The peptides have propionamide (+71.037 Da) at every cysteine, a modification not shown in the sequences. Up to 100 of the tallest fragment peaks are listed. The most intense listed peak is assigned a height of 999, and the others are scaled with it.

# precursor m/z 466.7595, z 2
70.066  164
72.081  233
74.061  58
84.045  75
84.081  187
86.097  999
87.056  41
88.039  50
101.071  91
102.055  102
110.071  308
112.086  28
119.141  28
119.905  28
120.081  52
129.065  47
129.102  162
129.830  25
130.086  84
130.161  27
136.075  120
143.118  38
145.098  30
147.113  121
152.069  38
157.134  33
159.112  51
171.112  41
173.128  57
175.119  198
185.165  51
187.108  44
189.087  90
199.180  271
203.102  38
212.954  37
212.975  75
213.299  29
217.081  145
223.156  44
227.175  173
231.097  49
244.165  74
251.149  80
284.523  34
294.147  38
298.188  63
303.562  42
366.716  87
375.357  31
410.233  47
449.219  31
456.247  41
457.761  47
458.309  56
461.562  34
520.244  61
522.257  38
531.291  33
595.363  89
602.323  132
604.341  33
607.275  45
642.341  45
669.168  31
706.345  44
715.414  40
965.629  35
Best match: ILVSPEM[Oxidation]K (99%)
Calculated mass: 931.5049 Da
Precursor error: -0.4 ppm
Backbone bonds with an ion: 5 of 7
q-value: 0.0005
Measured neutral mass: 931.504 Da
Fragment assignments: 70.07 (immonium P), 72.08 (immonium V), 84.05 (immonium E-H2O), 84.08 (immonium K-NH3), 86.10 (immonium L/I), 102.06 (immonium E), 129.10 (y1-H2O), 130.09 (y1-NH3), 147.11 (y1), 199.18 (a2), 227.18 (b2), 294.15 (y2), 456.25 (y4-CH4SO), 520.24 (y4), 607.28 (y5), 642.34 (y6-CH4SO), 706.35 (y6)

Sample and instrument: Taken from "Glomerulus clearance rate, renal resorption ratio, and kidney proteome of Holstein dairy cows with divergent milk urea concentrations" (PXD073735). Taxon: Bos taurus. Recorded for this sample: strain: German Holstein; material: kidney cortex and medulla; medium: total mixed ration, 15% crude protein. Proteolysis was carried out with trypsin. Measured on Q Exactive HF.